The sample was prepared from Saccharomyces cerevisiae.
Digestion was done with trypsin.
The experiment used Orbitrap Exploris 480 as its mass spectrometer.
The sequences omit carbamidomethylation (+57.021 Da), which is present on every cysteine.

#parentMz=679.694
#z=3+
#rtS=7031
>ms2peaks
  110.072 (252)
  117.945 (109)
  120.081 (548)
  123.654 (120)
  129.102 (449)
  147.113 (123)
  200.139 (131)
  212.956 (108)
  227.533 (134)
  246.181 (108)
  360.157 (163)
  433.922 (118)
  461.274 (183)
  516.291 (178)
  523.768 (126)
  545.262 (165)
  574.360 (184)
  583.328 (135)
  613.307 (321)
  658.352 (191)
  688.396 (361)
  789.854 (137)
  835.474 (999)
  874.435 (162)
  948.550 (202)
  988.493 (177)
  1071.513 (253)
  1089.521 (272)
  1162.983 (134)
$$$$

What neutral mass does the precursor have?
Subtract 1.00728 from the m/z and multiply the result by 3: 2036.060 Da.

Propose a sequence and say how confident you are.
KAPDFVESNTIFNLNTVK
Estimated confidence: very high, 99%
Not ruled out: none in contention

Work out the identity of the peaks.
120.081 is immonium F, 129.102 is y1-18, 147.113 is y1, 200.139 is b2, 246.181 is y2, 360.157 is int PDF, 461.274 is y4, 516.291 is y9-18^2, 545.262 is b10^2, 574.360 is y5, 658.352 is b6, 688.396 is y6, 835.474 is y7, 874.435 is b8, 948.550 is y8, 988.493 is b9, 1071.513 is b10-18, 1089.521 is b10

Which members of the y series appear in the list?
y1, y2, y4, y5, y6, y7 and y8.

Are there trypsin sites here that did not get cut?
1 (after K1).

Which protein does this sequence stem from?
Cytochrome c oxidase subunit 1 (COX1, P00401), residues 493 to 510.